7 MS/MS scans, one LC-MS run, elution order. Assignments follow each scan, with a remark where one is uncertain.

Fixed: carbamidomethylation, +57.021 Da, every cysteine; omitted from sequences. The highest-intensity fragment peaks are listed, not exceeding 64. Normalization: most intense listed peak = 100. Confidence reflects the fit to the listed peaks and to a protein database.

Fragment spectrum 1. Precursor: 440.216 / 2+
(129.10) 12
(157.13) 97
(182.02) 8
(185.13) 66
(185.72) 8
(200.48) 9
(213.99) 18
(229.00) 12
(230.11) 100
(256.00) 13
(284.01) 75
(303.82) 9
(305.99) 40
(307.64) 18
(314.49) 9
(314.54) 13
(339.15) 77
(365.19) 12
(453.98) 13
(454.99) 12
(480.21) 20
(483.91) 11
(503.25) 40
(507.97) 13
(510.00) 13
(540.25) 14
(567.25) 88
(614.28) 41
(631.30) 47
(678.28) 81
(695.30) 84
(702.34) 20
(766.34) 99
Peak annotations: 365.19 y3 +M[Oxidation]AK, 480.21 y4 +D, 567.25 y5 +S, 695.30 y6 +Q, 766.34 y7 +A, 185.13 b2 +LA, 129.10 y1-H2O, 503.25 y5-CH4SO, 631.30 y6-CH4SO, 678.28 y6-NH3, 339.15 y6-H2O²⁺, 702.34 y7-CH4SO, 157.13 a2
Possible peptides:
* LAQSDM[Oxidation]AK	very high

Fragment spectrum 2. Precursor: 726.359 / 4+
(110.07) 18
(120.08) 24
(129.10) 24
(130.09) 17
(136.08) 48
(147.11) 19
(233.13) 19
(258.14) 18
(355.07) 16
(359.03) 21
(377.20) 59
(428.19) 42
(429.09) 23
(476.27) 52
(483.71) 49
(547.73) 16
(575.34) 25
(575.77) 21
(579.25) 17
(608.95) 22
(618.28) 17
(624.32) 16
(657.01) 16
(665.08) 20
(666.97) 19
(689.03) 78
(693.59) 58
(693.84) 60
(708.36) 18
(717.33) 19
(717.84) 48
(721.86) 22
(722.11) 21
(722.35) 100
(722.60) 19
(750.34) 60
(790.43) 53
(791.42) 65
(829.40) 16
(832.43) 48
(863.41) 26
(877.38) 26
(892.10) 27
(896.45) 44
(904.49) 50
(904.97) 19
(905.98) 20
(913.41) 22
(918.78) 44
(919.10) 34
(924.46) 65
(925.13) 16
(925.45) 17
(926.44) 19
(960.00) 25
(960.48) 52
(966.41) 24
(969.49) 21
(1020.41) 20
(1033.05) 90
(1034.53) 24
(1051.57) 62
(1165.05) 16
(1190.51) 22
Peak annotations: 147.11 y1 +K, 377.20 y3 +TE, 476.27 y4 +V, 575.34 y5 +V, 791.42 y7 +SQ[Deamidated], 904.49 y8 +I, 1051.57 y9 +F, 904.97 y15²⁺, 689.03 y17³⁺ +QQ, 892.10 y23³⁺, 924.46 y24³⁺ +P, 693.59 y24⁴⁺, 966.41 b9, 483.71 b9²⁺, 547.73 b10²⁺ +Q, 666.97 b17³⁺, 129.10 y1-H2O, 130.09 y1-NH3, 258.14 y2-H2O, 1034.53 y9-NH3, 832.43 y14-NH3²⁺, 896.45 y15-NH3²⁺, 960.00 y16-H2O²⁺, 960.48 y16-NH3²⁺, 721.86 precursor-H2O⁴⁺, 722.11 precursor-NH3⁴⁺, 110.07 imm H, 120.08 imm F, 693.84 y24⁴⁺ 13C
Possible peptides:
* MPSHQGAEQQQQQHHVFISQ[Deamidated]VVTEK	moderate
* MPSHQGAEQQQQQHHVFISQVVTEK with an M+1 precursor	very low
The 1 Da shift has two readings: isotope or deamidation.

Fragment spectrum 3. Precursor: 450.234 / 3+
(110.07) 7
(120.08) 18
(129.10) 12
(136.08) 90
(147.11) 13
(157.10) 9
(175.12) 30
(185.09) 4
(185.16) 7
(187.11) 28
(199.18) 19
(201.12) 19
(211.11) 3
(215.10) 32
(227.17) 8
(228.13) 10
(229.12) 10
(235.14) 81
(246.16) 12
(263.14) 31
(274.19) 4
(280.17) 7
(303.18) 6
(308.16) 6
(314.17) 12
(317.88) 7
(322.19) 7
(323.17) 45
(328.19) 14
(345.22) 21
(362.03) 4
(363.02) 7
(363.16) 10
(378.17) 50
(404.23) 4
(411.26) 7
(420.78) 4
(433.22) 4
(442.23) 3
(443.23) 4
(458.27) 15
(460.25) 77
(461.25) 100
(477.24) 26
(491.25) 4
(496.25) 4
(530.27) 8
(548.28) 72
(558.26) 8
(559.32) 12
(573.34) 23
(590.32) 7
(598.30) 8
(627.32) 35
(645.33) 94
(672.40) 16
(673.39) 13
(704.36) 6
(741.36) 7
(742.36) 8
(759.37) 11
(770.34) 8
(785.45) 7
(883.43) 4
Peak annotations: 175.12 y1 +R, 303.18 y2 +Q, 404.23 y3 +T, 461.25 y4 +G, 548.28 y5 +S, 645.33 y6 +P, 323.17 y6²⁺, 759.37 y7 +N, 263.14 b2 +YV, 378.17 b3 +D, 477.24 b4 +V, 590.32 b5 +L, 704.36 b6 +N, 443.23 y4-H2O, 530.27 y5-H2O, 627.32 y6-H2O, 741.36 y7-H2O, 235.14 a2, 157.10 PS-CO internal, 185.09 PS internal, 187.11 VD-CO internal, 215.10 VD internal, 228.13 LN internal, 314.17 VDV internal, 328.19 DVL internal, 442.23 DVLN internal, 136.08 imm Y
Possible peptides:
* YVDVLNPSGTQR	very high

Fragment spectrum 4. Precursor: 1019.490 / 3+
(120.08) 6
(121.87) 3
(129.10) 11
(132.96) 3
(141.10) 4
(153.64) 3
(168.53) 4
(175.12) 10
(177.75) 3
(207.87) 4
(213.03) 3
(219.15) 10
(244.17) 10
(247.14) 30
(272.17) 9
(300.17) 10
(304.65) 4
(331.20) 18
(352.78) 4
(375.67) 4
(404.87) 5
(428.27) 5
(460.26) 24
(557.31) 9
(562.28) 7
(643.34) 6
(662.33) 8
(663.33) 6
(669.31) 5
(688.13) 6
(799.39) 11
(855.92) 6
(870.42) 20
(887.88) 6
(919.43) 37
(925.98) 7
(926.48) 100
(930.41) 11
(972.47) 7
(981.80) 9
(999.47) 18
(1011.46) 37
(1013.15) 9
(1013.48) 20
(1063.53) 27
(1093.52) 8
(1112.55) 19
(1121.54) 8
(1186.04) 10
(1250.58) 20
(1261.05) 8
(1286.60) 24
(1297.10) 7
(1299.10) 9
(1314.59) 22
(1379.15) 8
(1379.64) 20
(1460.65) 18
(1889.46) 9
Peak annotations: 175.12 y1 +R, 460.26 y3 +WV, 662.33 y5 +SD, 799.39 y6 +H, 870.42 y7 +A, 999.47 y8 +E, 1112.55 y9 +L, 1063.53 y17²⁺, 1314.59 y21²⁺, 300.17 b2 +LW, 428.27 b3 +K, 557.31 b4 +E, 930.41 b7 +EED, 972.47 b15²⁺, 1093.52 b17²⁺ +LE, 669.31 b5-NH3, 272.17 a2, 1013.15 precursor-H2O³⁺, 1013.48 precursor-NH3³⁺
Possible peptides:
* LWKEEEDGQWKEEQKLEAHSDWVR with an M+1 precursor	high

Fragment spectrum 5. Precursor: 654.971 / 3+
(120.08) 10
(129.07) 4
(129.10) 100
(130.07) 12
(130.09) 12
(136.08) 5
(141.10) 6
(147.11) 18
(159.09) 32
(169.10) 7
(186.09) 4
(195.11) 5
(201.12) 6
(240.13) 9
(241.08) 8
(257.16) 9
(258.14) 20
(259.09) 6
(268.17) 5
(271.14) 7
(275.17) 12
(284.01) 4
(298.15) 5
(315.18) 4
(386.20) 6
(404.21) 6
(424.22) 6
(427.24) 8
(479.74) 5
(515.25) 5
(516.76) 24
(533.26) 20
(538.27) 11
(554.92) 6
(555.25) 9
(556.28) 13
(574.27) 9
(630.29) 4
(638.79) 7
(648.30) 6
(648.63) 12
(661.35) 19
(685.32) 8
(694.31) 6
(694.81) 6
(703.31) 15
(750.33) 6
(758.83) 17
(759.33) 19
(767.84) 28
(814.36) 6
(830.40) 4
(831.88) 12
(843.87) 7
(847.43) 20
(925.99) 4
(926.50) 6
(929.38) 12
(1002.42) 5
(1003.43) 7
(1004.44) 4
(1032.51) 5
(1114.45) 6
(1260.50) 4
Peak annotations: 147.11 y1 +K, 275.17 y2 +Q, 404.21 y3 +E, 533.26 y4 +E, 661.35 y5 +K, 847.43 y6 +W, 424.22 y6²⁺, 1032.51 y8 +GQ, 516.76 y8²⁺, 574.27 y9²⁺ +D, 638.79 y10²⁺ +E, 703.31 y11²⁺ +E, 767.84 y12²⁺ +E, 831.88 y13²⁺ +K, 554.92 y13³⁺, 129.10 y1-H2O, 130.09 y1-NH3, 257.16 y2-H2O, 258.14 y2-NH3, 386.20 y3-H2O, 515.25 y4-H2O, 830.40 y6-NH3, 479.74 y7-NH3²⁺, 630.29 y10-NH3²⁺, 694.31 y11-H2O²⁺, 758.83 y12-H2O²⁺, 186.09 GQ internal, 241.08 EE-H2O internal, 259.09 EE internal, 315.18 WK internal, 159.09 imm W, 694.81 y11-H2O²⁺ 13C, 759.33 y12-H2O²⁺ 13C
Possible peptides:
* LWKEEEDGQWKEEQK with an M+1 precursor	high

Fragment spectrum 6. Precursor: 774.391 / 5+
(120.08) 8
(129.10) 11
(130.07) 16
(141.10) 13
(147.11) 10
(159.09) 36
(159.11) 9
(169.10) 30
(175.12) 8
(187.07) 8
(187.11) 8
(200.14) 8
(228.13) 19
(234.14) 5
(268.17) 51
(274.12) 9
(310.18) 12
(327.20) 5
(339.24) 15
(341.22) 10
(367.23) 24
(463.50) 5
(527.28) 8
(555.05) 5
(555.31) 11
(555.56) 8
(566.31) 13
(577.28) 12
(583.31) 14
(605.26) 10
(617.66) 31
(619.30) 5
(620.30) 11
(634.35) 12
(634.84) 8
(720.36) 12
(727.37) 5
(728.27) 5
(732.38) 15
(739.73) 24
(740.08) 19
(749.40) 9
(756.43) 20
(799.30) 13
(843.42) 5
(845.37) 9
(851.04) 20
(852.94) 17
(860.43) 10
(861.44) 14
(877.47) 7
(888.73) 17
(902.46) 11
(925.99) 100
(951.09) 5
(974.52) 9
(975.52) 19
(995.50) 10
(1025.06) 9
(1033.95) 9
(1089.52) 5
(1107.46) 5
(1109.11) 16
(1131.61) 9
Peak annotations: 147.11 y1 +K, 634.35 y5, 1131.61 y10, 566.31 y10²⁺, 634.84 y11²⁺ +H, 877.47 y16²⁺, 925.99 y17²⁺ +P, 617.66 y17³⁺, 975.52 y18²⁺ +V, 1025.06 y19²⁺ +V, 1109.11 y21²⁺ +PA, 739.73 y21³⁺, 129.10 y1-H2O, 268.17 PAV internal, 367.23 PAVV internal, 583.31 PGSLID internal, 159.09 imm W
Possible peptides:
* [Acetyl]-INNAHTIGCNAVSWAPAVVPGSLIDHPSGQKPNYIK	high

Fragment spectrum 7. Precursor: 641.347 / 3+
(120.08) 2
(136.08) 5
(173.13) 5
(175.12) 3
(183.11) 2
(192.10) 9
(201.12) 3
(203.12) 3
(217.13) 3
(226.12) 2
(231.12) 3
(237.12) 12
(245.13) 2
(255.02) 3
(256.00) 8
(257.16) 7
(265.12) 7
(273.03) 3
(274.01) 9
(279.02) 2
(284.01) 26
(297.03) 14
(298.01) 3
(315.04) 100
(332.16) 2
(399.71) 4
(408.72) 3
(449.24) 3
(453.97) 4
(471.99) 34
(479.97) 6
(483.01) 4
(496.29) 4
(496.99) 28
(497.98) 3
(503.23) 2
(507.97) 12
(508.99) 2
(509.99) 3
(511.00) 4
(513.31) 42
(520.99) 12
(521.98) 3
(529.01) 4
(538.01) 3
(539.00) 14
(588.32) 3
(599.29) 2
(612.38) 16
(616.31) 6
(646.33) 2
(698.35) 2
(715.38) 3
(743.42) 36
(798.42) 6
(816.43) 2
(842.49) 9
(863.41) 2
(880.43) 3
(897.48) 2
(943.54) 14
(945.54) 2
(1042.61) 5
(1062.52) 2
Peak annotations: 175.12 y1 +R, 513.31 y4 +PQL, 257.16 y4²⁺, 612.38 y5 +V, 743.42 y6 +M, 842.49 y7 +V, 943.54 y8 +T, 1042.61 y9 +V, 265.12 b2 +YT, 880.43 b8, 496.29 y4-NH3, 1062.52 b10-H2O, 237.12 a2, 332.16 PFS internal, 503.23 PFSNG internal, 616.31 PFSNGL internal, 120.08 imm F, 136.08 imm Y
Possible peptides:
* YTPFSNGLVTVMVPQLR	very high

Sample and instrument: Material from Homo sapiens was analysed. Proteolysis: trypsin. The method of fragmentation was HCD.